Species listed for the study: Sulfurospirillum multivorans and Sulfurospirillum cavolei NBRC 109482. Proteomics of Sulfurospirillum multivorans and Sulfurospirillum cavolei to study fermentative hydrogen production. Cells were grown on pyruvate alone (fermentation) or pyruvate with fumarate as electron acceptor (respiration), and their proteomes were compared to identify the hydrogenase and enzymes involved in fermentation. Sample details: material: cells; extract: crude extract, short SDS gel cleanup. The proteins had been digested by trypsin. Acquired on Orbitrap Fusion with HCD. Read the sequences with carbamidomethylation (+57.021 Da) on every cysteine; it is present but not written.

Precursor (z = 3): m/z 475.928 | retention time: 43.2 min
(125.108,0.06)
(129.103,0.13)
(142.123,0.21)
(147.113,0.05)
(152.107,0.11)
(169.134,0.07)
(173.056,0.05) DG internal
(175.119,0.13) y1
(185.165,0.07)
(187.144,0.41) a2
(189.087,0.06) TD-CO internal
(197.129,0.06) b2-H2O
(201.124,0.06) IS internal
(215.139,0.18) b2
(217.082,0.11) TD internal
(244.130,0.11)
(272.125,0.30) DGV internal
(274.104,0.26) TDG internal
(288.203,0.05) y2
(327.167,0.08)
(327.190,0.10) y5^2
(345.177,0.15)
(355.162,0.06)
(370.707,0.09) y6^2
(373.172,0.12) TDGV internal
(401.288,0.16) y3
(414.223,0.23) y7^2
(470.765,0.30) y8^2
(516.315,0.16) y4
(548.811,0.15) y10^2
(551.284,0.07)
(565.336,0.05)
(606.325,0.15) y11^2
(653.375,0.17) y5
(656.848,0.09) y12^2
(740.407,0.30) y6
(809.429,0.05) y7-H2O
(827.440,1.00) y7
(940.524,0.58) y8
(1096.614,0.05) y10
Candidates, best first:
#1 LTDGVISSHDILR: 0.99
Mods: none
Molecular formula: C61H104N18O21
Intensity explained: 82%
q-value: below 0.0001
Protein: DNA-directed RNA polymerase subunit beta' (rpoC, A0AA86AKX5)
Location: 1340-1352